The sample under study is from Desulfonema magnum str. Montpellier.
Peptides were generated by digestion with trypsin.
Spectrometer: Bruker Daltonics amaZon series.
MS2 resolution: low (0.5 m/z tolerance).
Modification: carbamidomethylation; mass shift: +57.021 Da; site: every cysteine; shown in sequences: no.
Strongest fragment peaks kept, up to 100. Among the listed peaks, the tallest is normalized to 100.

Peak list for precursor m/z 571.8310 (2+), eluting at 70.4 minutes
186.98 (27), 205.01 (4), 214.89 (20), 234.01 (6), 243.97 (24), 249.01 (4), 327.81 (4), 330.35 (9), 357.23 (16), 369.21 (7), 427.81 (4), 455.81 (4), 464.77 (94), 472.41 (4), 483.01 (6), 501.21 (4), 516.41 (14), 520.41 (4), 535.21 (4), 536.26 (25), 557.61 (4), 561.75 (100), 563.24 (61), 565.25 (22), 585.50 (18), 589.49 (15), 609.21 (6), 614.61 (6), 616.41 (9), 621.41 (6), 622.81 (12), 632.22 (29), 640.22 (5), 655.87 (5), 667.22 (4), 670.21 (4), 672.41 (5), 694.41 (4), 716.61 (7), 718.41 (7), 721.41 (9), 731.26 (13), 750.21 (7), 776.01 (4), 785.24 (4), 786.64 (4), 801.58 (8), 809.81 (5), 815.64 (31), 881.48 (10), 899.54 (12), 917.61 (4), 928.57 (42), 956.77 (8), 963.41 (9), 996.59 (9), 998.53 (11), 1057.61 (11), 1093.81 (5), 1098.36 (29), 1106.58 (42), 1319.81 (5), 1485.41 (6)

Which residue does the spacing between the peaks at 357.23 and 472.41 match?
The match is aspartate (D): gap 115.18, residue mass 115.03.

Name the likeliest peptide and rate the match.
* TILTQNDLPK, 99%

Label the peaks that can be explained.
y2+ 243.97, y3+ 357.23, y4+ 472.41, y7+ 815.64, y8+ 928.57, y8++ 464.77, b2+ 214.89, b7+ 786.64, b8+ 899.54, b9+ 996.59, b8-H2O+ 881.48, a2+ 186.98, prec-H2O++ 563.24

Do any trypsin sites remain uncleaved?
None were missed.